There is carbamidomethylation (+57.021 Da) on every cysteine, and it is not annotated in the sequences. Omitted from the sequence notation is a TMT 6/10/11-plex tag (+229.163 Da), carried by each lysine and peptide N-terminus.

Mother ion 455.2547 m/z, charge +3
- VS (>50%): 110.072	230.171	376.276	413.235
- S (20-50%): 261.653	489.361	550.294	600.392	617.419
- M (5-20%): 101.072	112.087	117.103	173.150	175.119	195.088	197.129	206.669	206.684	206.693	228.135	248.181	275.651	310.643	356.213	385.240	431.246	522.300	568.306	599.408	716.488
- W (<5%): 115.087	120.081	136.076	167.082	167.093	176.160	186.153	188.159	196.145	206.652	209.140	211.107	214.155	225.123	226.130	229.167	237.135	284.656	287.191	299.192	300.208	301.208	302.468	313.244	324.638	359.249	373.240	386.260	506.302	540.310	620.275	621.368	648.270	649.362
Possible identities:
1. GS[Phospho]GHVQLK, probability 99%
Theoretical neutral mass: 1362.7426 Da; Precursor error: -0.3 ppm; Share of listed intensity explained: 70%; Bonds covered: 5 of 7; Measured neutral mass: 1362.742 Da; Order not fixed by the main ion series: S2-H4
Annotation: immonium Q = 101.072; immonium H = 110.072; internal GH-CO = 167.093; internal GH = 195.088; internal HV-CO = 209.140; internal VQ = 228.135; tag ion = 230.171; internal HV = 237.135; b4-H3PO4^2 = 275.651; b1 = 287.191; b4^2 = 324.638; b2-H3PO4 = 356.213; y1-NH3 = 359.249; y1 = 376.276; b3-H3PO4 = 413.235; y2 = 489.361; b4-H3PO4 = 550.294; y3-H2O = 599.408; y3-NH3 = 600.392; y3 = 617.419; a4 = 620.275; b4 = 648.270; b5-H3PO4 = 649.362; y4 = 716.488

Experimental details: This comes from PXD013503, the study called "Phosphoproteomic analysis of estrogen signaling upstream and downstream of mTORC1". This sample is of Homo sapiens origin. MS instrument: Q Exactive.